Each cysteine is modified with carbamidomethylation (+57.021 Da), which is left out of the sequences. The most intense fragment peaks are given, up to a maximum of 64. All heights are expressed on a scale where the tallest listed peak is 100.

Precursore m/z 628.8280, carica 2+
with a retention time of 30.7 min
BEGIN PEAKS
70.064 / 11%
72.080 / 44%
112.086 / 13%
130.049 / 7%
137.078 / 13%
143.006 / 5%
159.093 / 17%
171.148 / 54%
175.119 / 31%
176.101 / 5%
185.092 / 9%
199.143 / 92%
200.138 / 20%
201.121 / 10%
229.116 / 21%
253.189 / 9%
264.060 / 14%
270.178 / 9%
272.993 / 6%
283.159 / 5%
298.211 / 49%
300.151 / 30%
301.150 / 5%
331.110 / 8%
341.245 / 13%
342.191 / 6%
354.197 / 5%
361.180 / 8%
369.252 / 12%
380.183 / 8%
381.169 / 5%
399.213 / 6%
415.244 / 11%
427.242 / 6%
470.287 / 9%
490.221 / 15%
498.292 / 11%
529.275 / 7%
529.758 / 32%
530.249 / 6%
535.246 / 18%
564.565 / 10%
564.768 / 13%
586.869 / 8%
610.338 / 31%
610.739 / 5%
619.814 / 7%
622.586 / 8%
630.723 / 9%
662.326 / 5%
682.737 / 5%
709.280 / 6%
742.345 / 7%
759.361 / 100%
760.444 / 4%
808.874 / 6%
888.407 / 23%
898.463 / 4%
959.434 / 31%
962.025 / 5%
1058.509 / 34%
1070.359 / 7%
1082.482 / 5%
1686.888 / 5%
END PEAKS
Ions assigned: 70.064 = imm. P, 72.080 = imm. V, 112.086 = imm. R-NH3, 171.148 = a2, 175.119 = y1, 199.143 = b2, 270.178 = internal-VVA, 298.211 = b3, 361.180 = y3, 369.252 = b4, 380.183 = y7²⁺, 490.221 = y4, 498.292 = b5, 529.758 = y10²⁺, 619.814 = p-H2O²⁺, 742.345 = y7-NH3, 759.361 = y7, 888.407 = y8, 959.434 = y9, 1058.509 = y10
Matches:
#1 VVVAEPTAEGER (0.99)
PTMs: none | Theoretical neutral mass: 1255.6408 Da | Precursor error: +0.5 ppm | Intensity explained: 59% | Cleavages seen: 7 of 11 | Protein: DNA binding protein putative transcriptional regulator (acrR, I3R727) | Protein's organism: Haloferax mediterranei | Observed mass: 1255.641 Da | Order taken from the database: P6-A8, G10-E11

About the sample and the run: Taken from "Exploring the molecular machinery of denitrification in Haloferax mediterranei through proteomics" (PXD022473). The sample comes from Haloferax mediterranei ATCC 33500. The sample: strain: R-4 (ATCC 33500); material: membrane fraction (detergent micelles); genotype: wild type; treatment: anaerobic with 50 mM nitrate (denitrifying); time: 6 days anaerobic incubation; medium: 20% salt water with 0.5% yeast extract; extract: Triton X-100 solubilised membrane proteins; method: reversed-phase peptide LC, positive ESI QTOF, Auto MS/MS. The digest was prepared with trypsin. Fragment ions were generated by CID.